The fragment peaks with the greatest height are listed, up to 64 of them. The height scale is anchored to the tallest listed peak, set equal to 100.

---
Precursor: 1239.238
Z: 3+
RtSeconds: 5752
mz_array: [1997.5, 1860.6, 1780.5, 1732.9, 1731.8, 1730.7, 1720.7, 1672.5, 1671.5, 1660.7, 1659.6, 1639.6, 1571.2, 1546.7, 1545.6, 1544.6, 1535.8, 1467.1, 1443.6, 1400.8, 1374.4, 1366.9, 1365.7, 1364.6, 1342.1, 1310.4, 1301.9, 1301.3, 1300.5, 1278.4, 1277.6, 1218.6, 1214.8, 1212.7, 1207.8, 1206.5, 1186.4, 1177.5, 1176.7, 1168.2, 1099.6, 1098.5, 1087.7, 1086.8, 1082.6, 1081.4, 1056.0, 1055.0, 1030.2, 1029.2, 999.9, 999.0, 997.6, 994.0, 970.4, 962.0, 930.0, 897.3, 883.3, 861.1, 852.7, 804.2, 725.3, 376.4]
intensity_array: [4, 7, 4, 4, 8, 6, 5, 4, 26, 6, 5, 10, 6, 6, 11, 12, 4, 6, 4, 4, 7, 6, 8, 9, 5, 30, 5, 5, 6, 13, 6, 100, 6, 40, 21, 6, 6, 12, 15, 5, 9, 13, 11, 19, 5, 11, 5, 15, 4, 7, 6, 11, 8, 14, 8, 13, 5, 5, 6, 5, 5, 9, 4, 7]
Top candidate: [+229.1629]-M[+15.9949]TVAHMWFDNQIHEADTTEDQSGTSFDK[+229.1629] (55%) / [+229.1629]-MTVAHM[+15.9949]WFDNQIHEADTTEDQSGTSFDK[+229.1629] (45%)
Measured neutral mass: 3714.692 Da
Peak annotations for the leading candidate:
y1+ 376.4
y4+ 725.3
y6+ 883.3
y7+ 970.4
y8+ 1098.5
y11+ 1443.6
y12+ 1544.6
y13+ 1659.6
y14+ 1730.7
y16++ 999.0
y19++ 1176.7
y22++ 1400.8
b9+ 1364.6
b11++ 804.2
b15++ 1029.2
b16++ 1086.8
y8-NH3+ 1081.4
b20-H2O++ 1300.5
y8-NH3+ M+1 1082.6
y8+ M+1 1099.6
b9+ M+1 1365.7
y12+ M+1 1545.6
y13+ M+1 1660.7
y14+ M+1 1731.8

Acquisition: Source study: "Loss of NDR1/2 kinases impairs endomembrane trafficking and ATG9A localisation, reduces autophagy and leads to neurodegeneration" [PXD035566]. This sample is of Mus musculus origin. Conditions of this sample: strain: C57BL/6J background; material: hippocampus; time: postnatal day 20; extract: total proteome (phospho-enrichment flow-through), high-pH reversed-phase fraction; tmt mix: 5 control and 5 Ndr1/2 double knockout hippocampi; fraction: high-pH fraction 4. Enzymatic digestion was performed using trypsin. Mass spectrometer Orbitrap Eclipse, fragmentation CID. The fragment scans are low resolution (about ±0.5 m/z).